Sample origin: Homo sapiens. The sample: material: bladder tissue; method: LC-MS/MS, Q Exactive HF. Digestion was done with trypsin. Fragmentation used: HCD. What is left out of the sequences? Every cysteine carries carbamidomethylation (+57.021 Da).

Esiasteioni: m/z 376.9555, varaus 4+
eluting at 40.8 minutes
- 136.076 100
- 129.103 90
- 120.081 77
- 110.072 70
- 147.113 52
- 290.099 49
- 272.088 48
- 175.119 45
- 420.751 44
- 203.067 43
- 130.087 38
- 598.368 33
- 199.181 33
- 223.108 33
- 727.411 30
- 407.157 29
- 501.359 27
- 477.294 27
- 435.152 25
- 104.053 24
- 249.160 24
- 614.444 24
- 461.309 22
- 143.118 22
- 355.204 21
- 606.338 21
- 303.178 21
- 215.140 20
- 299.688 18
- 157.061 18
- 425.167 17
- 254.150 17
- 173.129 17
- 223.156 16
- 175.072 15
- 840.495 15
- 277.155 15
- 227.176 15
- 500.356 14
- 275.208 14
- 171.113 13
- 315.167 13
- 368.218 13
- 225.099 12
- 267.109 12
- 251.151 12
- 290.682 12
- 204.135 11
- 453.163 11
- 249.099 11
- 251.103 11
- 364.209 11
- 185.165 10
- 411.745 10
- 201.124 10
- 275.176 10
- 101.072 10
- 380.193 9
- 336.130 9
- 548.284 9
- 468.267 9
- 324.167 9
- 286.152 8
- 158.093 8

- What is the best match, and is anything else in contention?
  1. SDSYVLLEHSVKK: secure

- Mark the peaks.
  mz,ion
136.076,immonium Y
129.103,y(1)-H2O
110.072,immonium H
147.113,y(1)
290.099,b(3)
272.088,b(3)-H2O
420.751,y(7)²⁺
203.067,b(2)
130.087,y(1)-NH3
598.368,y(5)
199.181,int LL-CO
223.108,int SY-CO
727.411,y(6)
477.294,y(8)²⁺
435.152,b(4)-H2O
461.309,y(4)
355.204,y(6)-H2O²⁺
299.688,y(5)²⁺
425.167,a(4)
175.072,a(2)
840.495,y(7)
227.176,int LL
275.208,y(2)
225.099,int HS
267.109,int EH
290.682,y(5)-H2O²⁺
453.163,b(4)
249.099,int EH-H2O
251.103,int SY
364.209,y(6)²⁺
411.745,y(7)-H2O²⁺
380.193,int LEH
324.167,int HSV

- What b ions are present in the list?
  b2, b3 and b4.

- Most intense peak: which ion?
  The peak at m/z 136.076 is assigned to immonium Y, which represents the immonium ion of tyrosine.

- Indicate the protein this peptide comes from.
  Anaphase-promoting complex subunit 5 (ANAPC5, Q9UJX4), residues 355 to 367.

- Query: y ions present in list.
  y1, y2, y4, y5, y6, y7 and y8.